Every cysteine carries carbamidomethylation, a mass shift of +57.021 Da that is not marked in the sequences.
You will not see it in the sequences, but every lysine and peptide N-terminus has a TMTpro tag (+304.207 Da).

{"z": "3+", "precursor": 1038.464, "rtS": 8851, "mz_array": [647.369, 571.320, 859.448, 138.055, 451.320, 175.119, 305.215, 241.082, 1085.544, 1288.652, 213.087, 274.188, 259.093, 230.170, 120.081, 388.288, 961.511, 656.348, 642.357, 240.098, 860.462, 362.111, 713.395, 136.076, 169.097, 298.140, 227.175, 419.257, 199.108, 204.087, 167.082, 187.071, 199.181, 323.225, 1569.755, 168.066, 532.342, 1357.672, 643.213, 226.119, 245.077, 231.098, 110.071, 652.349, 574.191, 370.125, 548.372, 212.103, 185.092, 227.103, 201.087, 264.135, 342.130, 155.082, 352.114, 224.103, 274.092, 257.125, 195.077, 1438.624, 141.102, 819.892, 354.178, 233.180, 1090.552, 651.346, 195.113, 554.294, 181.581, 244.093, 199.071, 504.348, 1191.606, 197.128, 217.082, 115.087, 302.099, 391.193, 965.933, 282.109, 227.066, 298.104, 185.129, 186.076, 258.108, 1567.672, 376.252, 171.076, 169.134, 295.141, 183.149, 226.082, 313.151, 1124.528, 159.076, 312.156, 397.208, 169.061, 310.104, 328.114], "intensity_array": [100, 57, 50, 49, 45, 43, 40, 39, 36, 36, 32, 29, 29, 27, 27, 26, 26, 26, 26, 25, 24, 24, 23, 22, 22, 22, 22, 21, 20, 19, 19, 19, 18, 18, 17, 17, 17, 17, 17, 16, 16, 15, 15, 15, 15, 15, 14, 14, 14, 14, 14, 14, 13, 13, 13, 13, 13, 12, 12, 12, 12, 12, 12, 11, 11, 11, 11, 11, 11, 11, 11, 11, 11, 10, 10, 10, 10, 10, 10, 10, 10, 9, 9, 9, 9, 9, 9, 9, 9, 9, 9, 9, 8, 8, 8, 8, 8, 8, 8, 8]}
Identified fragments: 175.119 y1 +R, 274.188 y2 +V, 571.320 y5 +PAE, 642.357 y6 +A, 713.395 y7 +A, 860.462 y8 +F, 961.511 y9 +T, 1090.552 y10 +E, 1191.606 y11 +T, 1288.652 y12 +P, 419.257 b1 +N, 532.342 b2 +L, 647.369 b3 +D, 859.448 b5 +PD, 1085.544 b7 +PE, 554.294 y5-NH3, 1357.672 y13-H3PO4, 1438.624 y13-NH3, 1569.755 y15-H3PO4, 965.933 y18-H3PO4^2+, 504.348 a2, 298.140 PAE internal, 328.114 DPD internal, 342.130 DPE internal, 362.111 PPS(+79.97) internal, 397.208 PAEV internal, 574.191 PPS(+79.97)PD internal, 120.081 imm(F), 305.215 whole tag
Ranking: {"NLDPDPEPPS(+79.97)PDS(+79.97)PTETFAAPAEVR": 0.99}
Elemental formula: C123[13C]7H200N30[15N]2O52P2
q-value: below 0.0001
Protein's organism: Homo sapiens
Precursor neutral mass: 3112.370 Da
Stretches of unproven order: P4-D5, P6-E7, P8-S13, P21-E23

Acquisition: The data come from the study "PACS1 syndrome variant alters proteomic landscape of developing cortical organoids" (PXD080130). Source organism: Homo sapiens. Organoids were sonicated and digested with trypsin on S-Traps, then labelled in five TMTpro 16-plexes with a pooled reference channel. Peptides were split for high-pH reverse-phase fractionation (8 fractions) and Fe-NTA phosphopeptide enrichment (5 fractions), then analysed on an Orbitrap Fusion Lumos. Sample details: material: cortical organoids. Proteolysis: trypsin. Instrument and fragmentation method: Orbitrap Fusion Lumos, HCD.